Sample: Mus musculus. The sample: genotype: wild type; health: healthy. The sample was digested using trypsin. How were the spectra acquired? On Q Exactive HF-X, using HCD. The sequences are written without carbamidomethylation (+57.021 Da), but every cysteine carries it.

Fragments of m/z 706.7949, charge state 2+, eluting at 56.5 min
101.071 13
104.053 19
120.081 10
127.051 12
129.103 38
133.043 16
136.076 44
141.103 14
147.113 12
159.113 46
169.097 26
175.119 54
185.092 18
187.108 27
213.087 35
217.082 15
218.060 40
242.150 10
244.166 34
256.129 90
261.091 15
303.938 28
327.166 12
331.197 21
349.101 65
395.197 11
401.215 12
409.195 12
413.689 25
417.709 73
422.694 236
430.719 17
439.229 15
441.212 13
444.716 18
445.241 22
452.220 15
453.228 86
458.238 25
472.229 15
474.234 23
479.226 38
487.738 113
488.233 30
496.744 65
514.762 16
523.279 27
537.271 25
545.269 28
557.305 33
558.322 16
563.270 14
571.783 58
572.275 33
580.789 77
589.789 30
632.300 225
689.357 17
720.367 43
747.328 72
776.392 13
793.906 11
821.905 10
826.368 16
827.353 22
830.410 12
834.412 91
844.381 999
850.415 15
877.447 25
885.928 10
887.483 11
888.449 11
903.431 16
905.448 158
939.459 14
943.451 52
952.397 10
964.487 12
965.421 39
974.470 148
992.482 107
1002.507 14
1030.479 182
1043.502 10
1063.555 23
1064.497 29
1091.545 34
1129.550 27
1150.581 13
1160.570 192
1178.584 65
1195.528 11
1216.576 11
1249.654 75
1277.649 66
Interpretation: CGMVDDQFESPK, 90%
Calculated mass: 1411.5748 Da
Error: +0.3 ppm
Intensity explained: 7%
Residues whose order the peaks leave open: C1-G2, D5-E9
Peak labels:
349.101  b3
218.060  b2
965.421  y8
129.103  y1-H2O
244.166  y2
1064.497  y9
331.197  y3
104.053  M immonium
133.043  a1
101.071  Q immonium
147.113  y1
1195.528  y10
120.081  F immonium
Probable co-eluting peptide: ALRTDYNASVSVPDSSGPER (3+), giving y1 175.119, y3 401.215, y4 458.238, y5 545.269, b5 557.305, y6 632.300, b6 720.367, y7 747.328, b7 834.412, y8 844.381, b8 905.448, y9 943.451, b9 992.482, y10 1030.479, b10 1091.545, y11 1129.550, b11 1178.584, y12 1216.576, b12 1277.649